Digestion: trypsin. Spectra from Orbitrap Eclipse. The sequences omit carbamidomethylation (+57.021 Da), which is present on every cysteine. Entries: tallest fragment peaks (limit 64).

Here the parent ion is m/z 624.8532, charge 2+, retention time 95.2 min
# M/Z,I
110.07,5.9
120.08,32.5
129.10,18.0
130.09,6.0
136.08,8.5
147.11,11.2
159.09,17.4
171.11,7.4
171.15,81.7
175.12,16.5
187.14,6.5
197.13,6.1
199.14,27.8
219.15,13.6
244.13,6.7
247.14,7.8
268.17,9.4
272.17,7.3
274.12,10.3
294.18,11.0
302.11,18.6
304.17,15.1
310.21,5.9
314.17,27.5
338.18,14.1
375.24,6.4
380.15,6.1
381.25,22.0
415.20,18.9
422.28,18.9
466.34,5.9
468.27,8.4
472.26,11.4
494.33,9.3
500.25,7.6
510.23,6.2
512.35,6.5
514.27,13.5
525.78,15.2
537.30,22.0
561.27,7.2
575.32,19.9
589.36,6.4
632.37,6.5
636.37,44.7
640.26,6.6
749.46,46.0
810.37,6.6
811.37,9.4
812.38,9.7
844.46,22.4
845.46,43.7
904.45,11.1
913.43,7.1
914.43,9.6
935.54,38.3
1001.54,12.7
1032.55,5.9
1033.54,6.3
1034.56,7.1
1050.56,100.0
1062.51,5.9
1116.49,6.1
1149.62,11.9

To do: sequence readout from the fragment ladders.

The neutral mass of the precursor (m/z 624.8532, 2+) is 1247.692 Da.

Take water plus a proton (19.018) as the start and read the y series from the C-terminus:
y1 147.11: +128.09 = K
y2 294.18: +147.07 = F
y3 422.28: +128.10 = K
y4 537.30: +115.02 = D
y5 636.37: +99.07 = V
y6 749.46: +113.09 = L/I
y7 935.54: +186.08 = W
y8 1050.56: +115.02 = D
End of the y ladder to MH+: 198.14 = tentatively V + V

In the b series, reading runs from the N-terminus and begins at a proton (1.007):
b2 199.14: +198.13 = tentatively V + V
b3 314.17: +115.03 = D
b4 500.25: +186.08 = W

From these steps alone: <198.13>DWLVDKFK. I and L are not distinguished.

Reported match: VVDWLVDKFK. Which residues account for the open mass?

198.13 = VV (calculated 198.137)
The whole peptide comes to 1247.691 Da, against 1247.692 measured.

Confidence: high
Interpreted peaks: imm(F) 120.08, y1-H2O 129.10, y1-NH3 130.09, y1 147.11, imm(W) 159.09, a2 171.15, b2 199.14, internal-DK 244.13, internal-DW-CO 274.12, y2 294.18, internal-DW 302.11, b3 314.17, internal-DWL 415.20, y3 422.28, y7++ 468.27, a4 472.26, b4 500.25, internal-VDWL 514.27, y8++ 525.78, y4 537.30, y9++ 575.32, y5 636.37, y6 749.46, y7 935.54, y8-H2O 1032.55, y8-NH3 1033.54, y8 1050.56